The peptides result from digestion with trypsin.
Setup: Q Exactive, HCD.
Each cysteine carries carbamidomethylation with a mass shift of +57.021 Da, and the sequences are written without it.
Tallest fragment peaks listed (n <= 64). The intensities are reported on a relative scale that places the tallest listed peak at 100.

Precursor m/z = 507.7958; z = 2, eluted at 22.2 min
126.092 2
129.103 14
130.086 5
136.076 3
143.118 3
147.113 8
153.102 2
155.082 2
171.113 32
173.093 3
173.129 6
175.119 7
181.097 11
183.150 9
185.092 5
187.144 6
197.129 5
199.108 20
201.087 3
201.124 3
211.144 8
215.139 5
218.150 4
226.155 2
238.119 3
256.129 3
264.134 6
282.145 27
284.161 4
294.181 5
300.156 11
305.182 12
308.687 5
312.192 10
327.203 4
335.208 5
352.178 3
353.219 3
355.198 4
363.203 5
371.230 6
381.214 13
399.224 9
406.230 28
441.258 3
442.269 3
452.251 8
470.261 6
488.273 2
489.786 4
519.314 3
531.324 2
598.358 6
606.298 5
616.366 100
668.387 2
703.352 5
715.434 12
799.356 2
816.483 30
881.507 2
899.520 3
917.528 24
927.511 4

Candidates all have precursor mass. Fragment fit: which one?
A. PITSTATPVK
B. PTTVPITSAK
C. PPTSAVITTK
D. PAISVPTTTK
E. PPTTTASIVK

Result: B, PTTVPITSAK. Per candidate, the matched b and y ions number 7 for A, 13 for B, 2 for C, 2 for D and 2 for E.

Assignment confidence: very strong
Assignments: 129.103 [y1-H2O], 130.086 [y1-NH3], 147.113 [y1], 171.113 [a2], 181.097 [b2-H2O], 183.150 [int(PI-CO)], 187.144 [int(IT-CO)], 197.129 [int(VP)], 199.108 [b2], 201.124 [y2-NH3], 211.144 [int(PI)], 215.139 [int(IT)], 218.150 [y2], 282.145 [b3-H2O], 294.181 [int(PIT-H2O)], 300.156 [b3], 305.182 [y3], 308.687 [y6(2+)], 312.192 [int(PIT)], 371.230 [a4], 381.214 [b4-H2O], 399.224 [b4], 406.230 [y4], 470.261 [int(PITSA)], 519.314 [y5], 598.358 [y6-H2O], 616.366 [y6], 715.434 [y7], 816.483 [y8], 899.520 [y9-H2O], 917.528 [y9]